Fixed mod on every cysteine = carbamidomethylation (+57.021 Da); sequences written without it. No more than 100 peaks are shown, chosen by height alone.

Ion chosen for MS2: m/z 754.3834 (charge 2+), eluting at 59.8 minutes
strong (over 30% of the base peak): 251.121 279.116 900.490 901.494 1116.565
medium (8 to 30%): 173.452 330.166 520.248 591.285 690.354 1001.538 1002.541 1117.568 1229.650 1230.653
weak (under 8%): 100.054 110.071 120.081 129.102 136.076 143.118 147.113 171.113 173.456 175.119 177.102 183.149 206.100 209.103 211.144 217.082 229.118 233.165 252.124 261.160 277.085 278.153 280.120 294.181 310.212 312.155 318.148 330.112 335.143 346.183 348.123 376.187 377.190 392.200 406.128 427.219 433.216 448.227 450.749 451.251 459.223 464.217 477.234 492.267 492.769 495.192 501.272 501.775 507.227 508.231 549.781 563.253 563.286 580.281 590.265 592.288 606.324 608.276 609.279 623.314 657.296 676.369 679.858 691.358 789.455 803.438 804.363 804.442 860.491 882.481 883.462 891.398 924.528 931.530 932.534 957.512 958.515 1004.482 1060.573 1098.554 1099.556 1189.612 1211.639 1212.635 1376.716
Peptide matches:
1. MFLDTPLVASSGNR, very high
Calculated mass: 1506.7501 Da | Mass error: +1.4 ppm | Explained intensity: 85% | Bonds covered: 12 of 13 | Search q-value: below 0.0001 | Protein's organism: Sulfurospirillum multivorans | Residues whose order the peaks leave open: G12-N13
Matched peaks:
| m/z | ion |
|---|---|
| 120.081 | immonium F |
| 143.118 | VA-CO internal |
| 171.113 | VA internal |
| 175.119 | y1 |
| 183.149 | PL-CO internal |
| 211.144 | PL internal |
| 217.082 | DT internal |
| 229.118 | LD internal |
| 233.165 | FL-CO internal |
| 251.121 | a2 |
| 252.124 | a2+i |
| 261.160 | FL internal |
| 279.116 | b2 |
| 280.120 | b2+i |
| 310.212 | PLV internal |
| 312.155 | LDT-H2O internal |
| 330.166 | LDT internal |
| 346.183 | y3 |
| 376.187 | FLD internal |
| 377.190 | FLD internal+i |
| 392.200 | b3 |
| 427.219 | LDTP internal |
| 433.216 | y4 |
| 450.749 | y9^2 |
| 451.251 | y9^2+i |
| 477.234 | FLDT internal |
| 492.267 | y10-H2O^2 |
| 492.769 | y10-H2O^2+i |
| 501.272 | y10^2 |
| 501.775 | y10^2+i |
| 507.227 | b4 |
| 508.231 | b4+i |
| 520.248 | y5 |
| 549.781 | y11-H2O^2 |
| 580.281 | a5 |
| 590.265 | b5-H2O |
| 591.285 | y6 |
| 592.288 | y6+i |
| 606.324 | y12-H2O^2 |
| 608.276 | b5 |
| 609.279 | b5+i |
| 679.858 | y13-H2O^2 |
| 690.354 | y7 |
| 691.358 | y7+i |
| 803.438 | y8 |
| 804.442 | y8+i |
| 882.481 | y9-H2O |
| 883.462 | y9-NH3 |
| 900.490 | y9 |
| 901.494 | y9+i |
| 1001.538 | y10 |
| 1002.541 | y10+i |
| 1098.554 | y11-H2O |
| 1099.556 | y11-H2O+i |
| 1116.565 | y11 |
| 1117.568 | y11+i |
| 1211.639 | y12-H2O |
| 1212.635 | y12-H2O+i |
| 1229.650 | y12 |
| 1230.653 | y12+i |
| 1376.716 | y13 |

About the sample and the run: The study's record names Sulfurospirillum multivorans and Sulfurospirillum cavolei NBRC 109482. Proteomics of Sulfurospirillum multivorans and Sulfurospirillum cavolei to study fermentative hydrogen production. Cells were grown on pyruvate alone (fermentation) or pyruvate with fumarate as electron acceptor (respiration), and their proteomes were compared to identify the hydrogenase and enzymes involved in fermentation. The sample: material: cells; extract: crude extract, short SDS gel cleanup. The proteins were cleaved with trypsin. MS2 spectra: HCD, acquired on Orbitrap Fusion.